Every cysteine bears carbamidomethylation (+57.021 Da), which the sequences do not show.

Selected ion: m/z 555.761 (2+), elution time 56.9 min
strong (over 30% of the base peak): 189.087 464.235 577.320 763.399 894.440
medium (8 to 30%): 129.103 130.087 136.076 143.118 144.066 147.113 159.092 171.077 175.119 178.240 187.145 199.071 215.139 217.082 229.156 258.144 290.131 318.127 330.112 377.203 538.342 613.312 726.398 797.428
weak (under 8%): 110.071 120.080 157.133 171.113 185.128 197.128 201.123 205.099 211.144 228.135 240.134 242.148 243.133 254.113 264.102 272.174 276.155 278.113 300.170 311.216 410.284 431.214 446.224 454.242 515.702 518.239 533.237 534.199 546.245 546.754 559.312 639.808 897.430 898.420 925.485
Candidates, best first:
  DTMWLSTEK 99%
Modifications: none
Elemental formula: C48H75N11O17S
Theoretical neutral mass: 1109.5063 Da
Bond coverage: 7 of 8
Measured neutral mass: 1109.507 Da
Specificity: one end was not made by the enzyme
Residues the ladder does not order: D1-T2
Ion assignments:
763.399,y6
577.320,y5
464.235,y4
894.440,y7
189.087,a2
217.082,b2
159.092,imm. W
330.112,b3-H2O
377.203,y3
129.103,y1-H2O
147.113,y1
318.127,internal MW
199.071,b2-H2O
290.131,internal MW-CO
130.087,y1-NH3
258.144,y2-H2O
276.155,y2
201.123,internal LS
546.754,prec-H2O++
431.214,internal MWL
446.224,y4-H2O
272.174,internal WL-CO
300.170,internal WL
534.199,b4
559.312,y5-H2O

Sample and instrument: Sample organism: Moorella thermoacetica ATCC 39073. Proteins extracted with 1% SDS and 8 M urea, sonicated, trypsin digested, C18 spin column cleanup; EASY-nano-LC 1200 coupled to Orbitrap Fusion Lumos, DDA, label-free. Sample details: strain: ATCC 39073. The proteins underwent trypsin digestion. Instrument = Orbitrap Fusion Lumos; fragmentation = HCD.